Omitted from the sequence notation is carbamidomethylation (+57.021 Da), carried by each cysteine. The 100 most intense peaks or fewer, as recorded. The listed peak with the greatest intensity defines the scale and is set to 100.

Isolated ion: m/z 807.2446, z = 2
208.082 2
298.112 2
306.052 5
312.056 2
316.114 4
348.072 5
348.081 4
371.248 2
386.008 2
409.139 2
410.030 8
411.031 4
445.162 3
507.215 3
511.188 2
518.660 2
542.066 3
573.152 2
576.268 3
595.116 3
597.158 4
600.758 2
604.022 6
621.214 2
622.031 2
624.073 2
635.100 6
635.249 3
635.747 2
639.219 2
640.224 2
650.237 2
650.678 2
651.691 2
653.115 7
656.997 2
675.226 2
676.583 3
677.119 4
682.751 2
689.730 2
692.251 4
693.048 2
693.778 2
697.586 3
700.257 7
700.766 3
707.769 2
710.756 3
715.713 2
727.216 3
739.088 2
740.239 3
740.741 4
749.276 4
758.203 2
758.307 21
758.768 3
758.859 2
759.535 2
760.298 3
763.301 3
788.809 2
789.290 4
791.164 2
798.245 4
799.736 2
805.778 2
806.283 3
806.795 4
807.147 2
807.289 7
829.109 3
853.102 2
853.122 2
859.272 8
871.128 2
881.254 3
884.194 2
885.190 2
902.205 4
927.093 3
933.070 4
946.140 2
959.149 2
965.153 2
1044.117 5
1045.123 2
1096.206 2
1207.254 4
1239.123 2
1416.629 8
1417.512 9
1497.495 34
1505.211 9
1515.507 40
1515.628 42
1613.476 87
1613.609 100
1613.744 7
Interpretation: EGEET(ph)EGS(ph)EEDDK
Reliability: 0.90
Close rivals: none found
Calculated mass: 1612.4703 Da
Precursor mass error: +2.7 ppm
Share of listed intensity explained: 18%
Organism: Homo sapiens
Residues the ladder does not order: E1-E3, T5-E6, G7-S8, E9-K13
Peak identities: 316.114 b3 | 445.162 b4 | 635.249 y5 | 798.245 p-18(2+) | 859.272 y7 | 881.254 b8-98 | 1613.476 p

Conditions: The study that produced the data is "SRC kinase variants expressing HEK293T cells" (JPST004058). The sample material stems from Homo sapiens. Recorded for this sample: strain: HEK293T; material: cell lysate; extract: TiO2 phosphopeptide enrichment. Protein digestion was performed with trypsin.